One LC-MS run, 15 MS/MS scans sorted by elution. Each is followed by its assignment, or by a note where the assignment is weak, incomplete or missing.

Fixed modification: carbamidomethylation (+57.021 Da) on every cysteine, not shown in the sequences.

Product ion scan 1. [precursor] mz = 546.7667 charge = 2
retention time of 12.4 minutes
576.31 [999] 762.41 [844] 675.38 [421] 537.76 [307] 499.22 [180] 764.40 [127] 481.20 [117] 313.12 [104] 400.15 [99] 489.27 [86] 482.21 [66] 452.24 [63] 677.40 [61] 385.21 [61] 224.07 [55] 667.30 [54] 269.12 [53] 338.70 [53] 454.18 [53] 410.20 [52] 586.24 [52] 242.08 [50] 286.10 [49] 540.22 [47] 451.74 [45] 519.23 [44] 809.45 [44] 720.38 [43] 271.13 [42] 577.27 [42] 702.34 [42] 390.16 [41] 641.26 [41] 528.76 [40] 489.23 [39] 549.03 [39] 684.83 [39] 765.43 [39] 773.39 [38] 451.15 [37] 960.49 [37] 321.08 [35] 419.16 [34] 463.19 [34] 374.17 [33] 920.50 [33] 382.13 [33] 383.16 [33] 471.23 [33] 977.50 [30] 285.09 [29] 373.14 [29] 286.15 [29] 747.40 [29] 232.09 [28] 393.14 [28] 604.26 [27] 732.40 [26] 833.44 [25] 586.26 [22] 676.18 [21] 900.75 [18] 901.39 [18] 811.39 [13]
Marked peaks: none made
Likeliest peptide: unknown

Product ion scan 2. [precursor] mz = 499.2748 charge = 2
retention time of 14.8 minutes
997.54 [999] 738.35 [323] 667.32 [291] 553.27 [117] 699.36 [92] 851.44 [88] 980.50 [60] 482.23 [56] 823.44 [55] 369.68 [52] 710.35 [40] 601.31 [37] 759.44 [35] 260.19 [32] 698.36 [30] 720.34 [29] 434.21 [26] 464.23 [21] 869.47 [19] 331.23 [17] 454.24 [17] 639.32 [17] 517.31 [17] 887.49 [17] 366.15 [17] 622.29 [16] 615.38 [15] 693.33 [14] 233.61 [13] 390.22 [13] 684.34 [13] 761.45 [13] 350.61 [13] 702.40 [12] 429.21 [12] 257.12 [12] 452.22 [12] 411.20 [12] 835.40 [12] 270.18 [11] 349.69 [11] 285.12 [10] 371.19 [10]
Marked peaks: none made
Likeliest peptide: none found

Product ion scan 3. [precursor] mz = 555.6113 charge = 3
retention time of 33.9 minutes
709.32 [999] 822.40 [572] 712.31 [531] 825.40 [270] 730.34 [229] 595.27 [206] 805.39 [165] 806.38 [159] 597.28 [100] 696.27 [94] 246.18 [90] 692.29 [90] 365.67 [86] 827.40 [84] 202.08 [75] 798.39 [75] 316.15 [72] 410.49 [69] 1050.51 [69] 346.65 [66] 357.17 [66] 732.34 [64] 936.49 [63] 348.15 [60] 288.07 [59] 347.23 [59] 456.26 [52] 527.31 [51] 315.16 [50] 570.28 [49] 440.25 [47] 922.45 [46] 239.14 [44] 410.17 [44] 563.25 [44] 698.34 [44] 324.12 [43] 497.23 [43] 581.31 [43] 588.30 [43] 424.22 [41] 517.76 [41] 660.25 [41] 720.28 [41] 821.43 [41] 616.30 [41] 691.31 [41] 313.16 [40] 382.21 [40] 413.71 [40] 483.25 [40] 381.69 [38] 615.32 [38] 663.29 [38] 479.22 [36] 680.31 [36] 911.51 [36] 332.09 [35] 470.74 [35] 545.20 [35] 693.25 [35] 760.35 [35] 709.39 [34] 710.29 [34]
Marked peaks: none made
Likeliest peptide: not identified

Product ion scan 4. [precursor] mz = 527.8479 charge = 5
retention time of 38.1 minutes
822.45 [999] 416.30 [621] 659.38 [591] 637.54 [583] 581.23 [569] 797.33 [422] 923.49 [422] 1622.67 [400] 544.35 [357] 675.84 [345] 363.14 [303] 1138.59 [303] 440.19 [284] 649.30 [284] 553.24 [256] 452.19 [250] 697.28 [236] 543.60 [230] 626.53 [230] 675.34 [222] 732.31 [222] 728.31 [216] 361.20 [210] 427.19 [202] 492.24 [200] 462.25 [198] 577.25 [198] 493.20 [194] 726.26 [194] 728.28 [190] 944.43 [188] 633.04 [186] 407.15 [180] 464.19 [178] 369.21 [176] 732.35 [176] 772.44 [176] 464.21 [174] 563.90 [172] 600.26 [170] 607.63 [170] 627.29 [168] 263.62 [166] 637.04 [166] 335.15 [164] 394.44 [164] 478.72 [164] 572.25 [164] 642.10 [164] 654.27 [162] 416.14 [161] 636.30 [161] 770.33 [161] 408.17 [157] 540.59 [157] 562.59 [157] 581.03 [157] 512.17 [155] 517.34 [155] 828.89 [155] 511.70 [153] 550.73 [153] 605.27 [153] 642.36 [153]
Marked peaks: none made
Likeliest peptide: no reliable match
Seems to contain ions of: AENHEFSFEGHPNNTTYDQLKR, 5+, precursor 527.64. Ions: y3 416.30, b4 452.19, y5 659.38, b6 728.31, y6 822.45, y7 923.49, y9 1138.59

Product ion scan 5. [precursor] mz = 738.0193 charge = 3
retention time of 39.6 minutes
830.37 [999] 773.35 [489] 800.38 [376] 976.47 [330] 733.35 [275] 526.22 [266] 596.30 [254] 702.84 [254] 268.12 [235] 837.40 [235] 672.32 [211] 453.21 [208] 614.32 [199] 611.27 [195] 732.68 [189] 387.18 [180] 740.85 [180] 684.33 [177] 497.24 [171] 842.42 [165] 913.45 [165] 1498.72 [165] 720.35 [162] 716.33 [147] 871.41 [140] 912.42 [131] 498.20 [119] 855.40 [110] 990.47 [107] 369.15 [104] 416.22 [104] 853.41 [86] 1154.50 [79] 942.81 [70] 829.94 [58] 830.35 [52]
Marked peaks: none made
Likeliest peptide: unidentified

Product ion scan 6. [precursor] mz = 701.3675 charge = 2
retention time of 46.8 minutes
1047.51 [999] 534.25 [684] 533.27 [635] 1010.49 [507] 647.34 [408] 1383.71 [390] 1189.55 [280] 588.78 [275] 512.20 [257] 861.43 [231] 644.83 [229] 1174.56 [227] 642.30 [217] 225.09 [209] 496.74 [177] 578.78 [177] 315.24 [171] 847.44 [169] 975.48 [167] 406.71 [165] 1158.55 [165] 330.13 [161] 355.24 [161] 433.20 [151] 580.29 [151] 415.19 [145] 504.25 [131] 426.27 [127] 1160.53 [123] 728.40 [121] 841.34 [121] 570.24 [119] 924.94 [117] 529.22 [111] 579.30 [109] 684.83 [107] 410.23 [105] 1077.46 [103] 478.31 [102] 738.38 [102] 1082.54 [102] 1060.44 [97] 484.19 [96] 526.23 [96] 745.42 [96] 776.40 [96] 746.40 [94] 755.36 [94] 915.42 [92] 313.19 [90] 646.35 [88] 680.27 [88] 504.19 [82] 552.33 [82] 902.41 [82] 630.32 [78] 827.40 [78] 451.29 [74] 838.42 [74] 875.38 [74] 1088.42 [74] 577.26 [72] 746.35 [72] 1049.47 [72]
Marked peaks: none made
Likeliest peptide: unknown
Seems to contain ions of: LLQADDVITNNGK, 2+, precursor 700.87. Ions: b4 426.27, y5 533.27, y6 646.35, y7 745.42, y9 975.48

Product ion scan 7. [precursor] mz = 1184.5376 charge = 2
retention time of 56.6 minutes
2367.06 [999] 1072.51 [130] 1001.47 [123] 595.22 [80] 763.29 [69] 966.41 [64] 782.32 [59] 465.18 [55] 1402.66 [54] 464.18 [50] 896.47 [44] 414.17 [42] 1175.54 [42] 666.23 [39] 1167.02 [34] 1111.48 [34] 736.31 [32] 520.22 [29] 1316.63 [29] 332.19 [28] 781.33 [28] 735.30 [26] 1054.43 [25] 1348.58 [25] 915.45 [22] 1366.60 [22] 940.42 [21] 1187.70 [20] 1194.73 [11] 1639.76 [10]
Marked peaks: none made
Likeliest peptide: none found
Seems to contain ions of: ADYNMSVGQSELASGQAYYNAK, 2+, precursor 1184.03. Ions: y3 332.19, b4 464.18, y9 1001.47, y10 1072.51, b13 1366.60

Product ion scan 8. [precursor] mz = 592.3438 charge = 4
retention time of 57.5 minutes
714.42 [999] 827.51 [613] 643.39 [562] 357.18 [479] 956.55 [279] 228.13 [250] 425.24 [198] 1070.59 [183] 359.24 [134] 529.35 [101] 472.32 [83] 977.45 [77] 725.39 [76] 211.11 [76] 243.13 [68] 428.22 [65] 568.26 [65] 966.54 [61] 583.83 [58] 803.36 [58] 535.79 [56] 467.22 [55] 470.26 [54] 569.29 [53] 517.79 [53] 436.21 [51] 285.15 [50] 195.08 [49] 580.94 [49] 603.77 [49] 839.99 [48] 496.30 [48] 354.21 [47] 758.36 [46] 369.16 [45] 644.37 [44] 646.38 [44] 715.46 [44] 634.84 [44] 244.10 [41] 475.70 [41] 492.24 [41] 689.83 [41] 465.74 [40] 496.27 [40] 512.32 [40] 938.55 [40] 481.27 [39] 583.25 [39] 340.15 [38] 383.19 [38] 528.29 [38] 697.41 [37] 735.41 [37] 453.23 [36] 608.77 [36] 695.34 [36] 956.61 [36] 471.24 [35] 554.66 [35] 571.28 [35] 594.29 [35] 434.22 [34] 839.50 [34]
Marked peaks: none made
Likeliest peptide: unknown
Seems to contain ions of: LNEIANGLLAR, 2+, precursor 592.34. Ions: b2 228.13, b3 357.18, y3 359.24, b4 470.26, y4 472.32, y6 643.39, y7 714.42, y8 827.51, y9 956.55, y10 1070.59

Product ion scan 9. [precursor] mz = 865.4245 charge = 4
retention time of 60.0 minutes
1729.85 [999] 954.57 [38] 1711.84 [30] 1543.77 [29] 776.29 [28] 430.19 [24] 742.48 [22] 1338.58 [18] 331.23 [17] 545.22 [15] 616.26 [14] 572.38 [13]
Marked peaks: none made
Likeliest peptide: not identified

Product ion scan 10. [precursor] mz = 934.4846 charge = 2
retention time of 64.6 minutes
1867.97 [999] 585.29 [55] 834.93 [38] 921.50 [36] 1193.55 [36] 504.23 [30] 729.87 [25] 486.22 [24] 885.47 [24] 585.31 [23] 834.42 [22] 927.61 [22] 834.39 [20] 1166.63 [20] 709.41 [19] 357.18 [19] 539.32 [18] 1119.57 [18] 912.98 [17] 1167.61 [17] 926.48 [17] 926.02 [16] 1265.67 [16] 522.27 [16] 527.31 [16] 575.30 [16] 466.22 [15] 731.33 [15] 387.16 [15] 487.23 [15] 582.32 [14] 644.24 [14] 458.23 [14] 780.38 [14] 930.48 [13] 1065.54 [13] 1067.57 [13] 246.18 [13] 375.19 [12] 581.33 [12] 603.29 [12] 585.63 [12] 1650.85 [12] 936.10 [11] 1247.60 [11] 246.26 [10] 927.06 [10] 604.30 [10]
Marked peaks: none made
Likeliest peptide: no peptide assigned

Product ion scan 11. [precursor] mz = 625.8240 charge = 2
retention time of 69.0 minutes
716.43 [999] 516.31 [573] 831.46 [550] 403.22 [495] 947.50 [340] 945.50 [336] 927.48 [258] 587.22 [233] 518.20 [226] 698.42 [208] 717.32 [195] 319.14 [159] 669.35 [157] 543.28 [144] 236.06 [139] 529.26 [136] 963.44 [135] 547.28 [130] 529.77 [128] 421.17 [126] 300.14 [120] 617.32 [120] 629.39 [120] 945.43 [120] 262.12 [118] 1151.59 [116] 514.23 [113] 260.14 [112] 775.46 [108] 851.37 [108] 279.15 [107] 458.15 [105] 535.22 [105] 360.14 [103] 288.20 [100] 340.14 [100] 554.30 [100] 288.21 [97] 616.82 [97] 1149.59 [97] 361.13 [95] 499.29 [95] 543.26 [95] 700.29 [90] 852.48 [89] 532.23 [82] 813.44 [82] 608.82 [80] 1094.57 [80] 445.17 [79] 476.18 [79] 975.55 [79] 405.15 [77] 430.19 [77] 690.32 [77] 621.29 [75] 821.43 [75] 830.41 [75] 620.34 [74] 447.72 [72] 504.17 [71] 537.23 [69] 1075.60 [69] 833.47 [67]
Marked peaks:
* 499.29 = y5-NH3
* 516.31 = y5
* 518.20 = b5-NH3
* 535.22 = b5
* 616.82 = precursor-H2O^2
* 617.32 = precursor-H2O^2 isotope
* 629.39 = y6
* 698.42 = y7-H2O
* 716.43 = y7
* 717.32 = b7-H2O
* 813.44 = y8-H2O
* 831.46 = y8
Likeliest peptide: AGYQDSIANALK, probability 0.85
Residues whose order the peaks leave open: A1-Q4, A8-K12

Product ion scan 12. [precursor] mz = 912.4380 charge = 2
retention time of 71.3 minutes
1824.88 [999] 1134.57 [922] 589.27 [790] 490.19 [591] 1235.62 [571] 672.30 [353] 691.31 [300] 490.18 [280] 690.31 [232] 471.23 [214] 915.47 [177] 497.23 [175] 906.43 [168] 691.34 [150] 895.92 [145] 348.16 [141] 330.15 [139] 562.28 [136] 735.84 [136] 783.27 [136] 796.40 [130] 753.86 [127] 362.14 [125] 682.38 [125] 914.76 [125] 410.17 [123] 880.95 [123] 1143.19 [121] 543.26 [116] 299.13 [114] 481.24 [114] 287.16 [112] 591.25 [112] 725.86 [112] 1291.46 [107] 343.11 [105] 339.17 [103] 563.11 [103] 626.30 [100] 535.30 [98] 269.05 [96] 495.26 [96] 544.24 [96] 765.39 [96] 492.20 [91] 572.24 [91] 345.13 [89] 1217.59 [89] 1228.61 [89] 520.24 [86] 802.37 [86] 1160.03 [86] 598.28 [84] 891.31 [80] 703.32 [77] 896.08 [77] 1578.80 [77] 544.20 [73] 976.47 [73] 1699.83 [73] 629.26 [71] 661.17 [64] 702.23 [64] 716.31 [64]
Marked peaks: none made
Likeliest peptide: unknown

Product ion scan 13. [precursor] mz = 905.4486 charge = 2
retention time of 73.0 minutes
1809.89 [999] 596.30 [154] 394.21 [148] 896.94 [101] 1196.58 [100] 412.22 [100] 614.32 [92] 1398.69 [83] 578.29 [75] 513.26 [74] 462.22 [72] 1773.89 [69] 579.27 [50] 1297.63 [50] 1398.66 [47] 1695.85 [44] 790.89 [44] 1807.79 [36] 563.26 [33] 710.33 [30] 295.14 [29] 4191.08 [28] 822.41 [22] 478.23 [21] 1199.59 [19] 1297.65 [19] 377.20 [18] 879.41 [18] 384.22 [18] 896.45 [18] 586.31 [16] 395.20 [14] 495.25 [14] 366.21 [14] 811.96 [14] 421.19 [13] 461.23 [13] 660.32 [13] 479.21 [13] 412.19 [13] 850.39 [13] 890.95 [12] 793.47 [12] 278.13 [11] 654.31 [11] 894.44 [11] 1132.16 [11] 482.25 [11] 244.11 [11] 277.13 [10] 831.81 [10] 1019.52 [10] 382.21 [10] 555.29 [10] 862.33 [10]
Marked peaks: none made
Likeliest peptide: unidentified

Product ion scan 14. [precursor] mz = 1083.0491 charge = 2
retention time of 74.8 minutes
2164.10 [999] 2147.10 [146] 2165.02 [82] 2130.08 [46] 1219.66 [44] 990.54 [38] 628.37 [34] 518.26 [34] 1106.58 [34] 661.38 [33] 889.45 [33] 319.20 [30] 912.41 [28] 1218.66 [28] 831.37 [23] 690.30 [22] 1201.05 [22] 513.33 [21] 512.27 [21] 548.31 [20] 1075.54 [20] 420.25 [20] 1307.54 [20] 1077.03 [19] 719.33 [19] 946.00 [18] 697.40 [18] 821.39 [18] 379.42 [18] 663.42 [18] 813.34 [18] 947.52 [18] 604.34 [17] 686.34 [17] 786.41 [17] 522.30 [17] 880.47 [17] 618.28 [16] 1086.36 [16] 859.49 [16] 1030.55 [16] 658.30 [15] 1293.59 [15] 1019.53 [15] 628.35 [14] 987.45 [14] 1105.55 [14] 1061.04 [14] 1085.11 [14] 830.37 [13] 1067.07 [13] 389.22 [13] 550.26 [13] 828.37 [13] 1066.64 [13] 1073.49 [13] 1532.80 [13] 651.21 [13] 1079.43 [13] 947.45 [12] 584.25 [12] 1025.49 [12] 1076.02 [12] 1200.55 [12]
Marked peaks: none made
Likeliest peptide: none found

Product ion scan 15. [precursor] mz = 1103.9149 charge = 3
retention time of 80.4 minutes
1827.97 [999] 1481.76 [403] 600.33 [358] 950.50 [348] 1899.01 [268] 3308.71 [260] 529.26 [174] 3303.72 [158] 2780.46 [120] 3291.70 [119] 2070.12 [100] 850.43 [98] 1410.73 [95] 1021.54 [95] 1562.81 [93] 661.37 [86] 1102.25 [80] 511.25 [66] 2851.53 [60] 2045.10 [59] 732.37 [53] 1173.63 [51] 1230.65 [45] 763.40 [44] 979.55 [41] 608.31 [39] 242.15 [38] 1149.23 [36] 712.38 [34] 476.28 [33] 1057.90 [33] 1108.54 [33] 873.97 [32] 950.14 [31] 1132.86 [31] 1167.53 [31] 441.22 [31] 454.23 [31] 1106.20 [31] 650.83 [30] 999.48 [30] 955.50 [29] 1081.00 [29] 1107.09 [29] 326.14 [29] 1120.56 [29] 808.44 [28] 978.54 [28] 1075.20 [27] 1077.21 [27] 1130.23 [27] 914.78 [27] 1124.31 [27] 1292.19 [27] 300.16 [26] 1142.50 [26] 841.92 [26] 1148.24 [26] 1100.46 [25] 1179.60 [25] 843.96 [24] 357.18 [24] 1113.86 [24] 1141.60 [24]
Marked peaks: none made
Likeliest peptide: unidentified
Seems to contain ions of: ADIGTAPTAANSGIGIAPPAPLNAFGISYPLQDK, 3+, precursor 1103.58. Ions: b4 357.18, b6 529.26, y5 600.33, y6 763.40, y7 850.43, b16 1410.73, b17 1481.76, y14 1562.81, y17 1827.97, y18 1899.01, y28 2780.46

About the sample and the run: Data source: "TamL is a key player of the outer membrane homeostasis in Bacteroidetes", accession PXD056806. Species: Flavobacterium johnsoniae. Experimental condition: medium: CYE medium. Digested with trypsin. The spectra were recorded on timsTOF Pro.